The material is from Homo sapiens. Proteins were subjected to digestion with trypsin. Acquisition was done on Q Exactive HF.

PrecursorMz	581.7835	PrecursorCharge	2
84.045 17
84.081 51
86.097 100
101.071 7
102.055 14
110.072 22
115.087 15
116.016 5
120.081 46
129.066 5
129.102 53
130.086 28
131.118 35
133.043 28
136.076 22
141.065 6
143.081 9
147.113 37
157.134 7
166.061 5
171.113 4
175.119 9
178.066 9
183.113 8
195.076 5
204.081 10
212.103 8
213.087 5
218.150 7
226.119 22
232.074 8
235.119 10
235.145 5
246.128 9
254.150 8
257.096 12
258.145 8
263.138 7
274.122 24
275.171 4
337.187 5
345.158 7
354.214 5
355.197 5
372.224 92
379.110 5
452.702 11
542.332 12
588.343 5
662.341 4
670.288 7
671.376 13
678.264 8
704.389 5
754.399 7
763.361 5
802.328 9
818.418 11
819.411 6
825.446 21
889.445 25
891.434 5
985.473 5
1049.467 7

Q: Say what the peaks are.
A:
| m/z | ion |
|---|---|
| 147.11 | y1 |
| 275.17 | y2 |
| 372.22 | y3 |
| 542.33 | y5 |
| 671.38 | y6 |
| 818.42 | y7 |
| 889.45 | y8 |
| 1049.47 | y9 |
| 274.12 | b2 |
| 345.16 | b3 |
| 678.26 | b6 |
| 129.10 | y1-H2O |
| 130.09 | y1-NH3 |
| 258.15 | y2-NH3 |
| 354.21 | y3-H2O |
| 355.20 | y3-NH3 |
| 825.45 | y8-CH4SO |
| 985.47 | y9-CH4SO |
| 246.13 | a2 |
| 379.11 | internal C[+57.0215]AM[+15.9949] |
| 84.05 | imm. E-H2O |
| 84.08 | imm. K-NH3 |
| 86.10 | imm. L/I |
| 101.07 | imm. Q |
| 102.06 | imm. E |
| 133.04 | imm. C(cam) |

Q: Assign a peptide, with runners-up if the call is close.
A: IC[+57.0215]AM[+15.9949]EGLPQK
ID confidence: near certain

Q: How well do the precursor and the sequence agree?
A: Calculated m/z: 581.7834; error: +0.2 ppm.